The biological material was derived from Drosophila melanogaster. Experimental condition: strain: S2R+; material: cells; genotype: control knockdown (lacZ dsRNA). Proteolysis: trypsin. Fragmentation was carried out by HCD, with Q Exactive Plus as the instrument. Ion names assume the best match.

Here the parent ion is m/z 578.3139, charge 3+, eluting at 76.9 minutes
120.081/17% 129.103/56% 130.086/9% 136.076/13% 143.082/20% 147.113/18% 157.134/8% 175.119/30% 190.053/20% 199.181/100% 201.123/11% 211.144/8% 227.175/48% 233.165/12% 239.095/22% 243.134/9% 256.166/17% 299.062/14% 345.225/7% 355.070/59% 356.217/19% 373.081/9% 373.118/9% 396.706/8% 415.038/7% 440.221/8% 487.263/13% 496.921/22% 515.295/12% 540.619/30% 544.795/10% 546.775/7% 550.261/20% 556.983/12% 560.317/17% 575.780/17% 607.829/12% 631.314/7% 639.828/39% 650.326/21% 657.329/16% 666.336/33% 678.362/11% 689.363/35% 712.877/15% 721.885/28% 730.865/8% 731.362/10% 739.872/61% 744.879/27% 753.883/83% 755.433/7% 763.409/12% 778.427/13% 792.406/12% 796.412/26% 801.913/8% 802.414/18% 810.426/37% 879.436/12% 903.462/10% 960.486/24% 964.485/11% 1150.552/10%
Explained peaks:
mz,ion
175.12,y(1) +R
678.36,y(5)
792.41,y(6) +N
396.71,y(6)++
879.44,y(7) +S
440.22,y(7)++
1150.55,y(10) +GDV
575.78,y(10)++
639.83,y(11)++ +K
689.36,y(12)++ +V
753.88,y(13)++ +E
810.43,y(14)++ +L
540.62,y(14)+++
227.18,b(2) +IL
356.22,b(3) +E
755.43,b(7)
515.30,y(4)-CH4SO
960.49,y(8)-H2O
607.83,y(11)-CH4SO++
631.31,y(11)-NH3++
721.89,y(13)-CH4SO++
744.88,y(13)-H2O++
778.43,y(14)-CH4SO++
801.91,y(14)-NH3++
199.18,a(2)
556.98,precursor-CH4SO+++
243.13,internal-LE
Plausible peptides:
1) ILEVKGDVSNVEM(ox)KR: 0.99
Elemental formula: C73H129N21O25S
Calculated monoisotopic mass: 1731.9189 Da
Error: +0.5 ppm
Backbone bonds with an ion: 10 of 14
Precursor neutral mass: 1731.920 Da
Order not fixed by the main ion series: G6-D7, V11-K14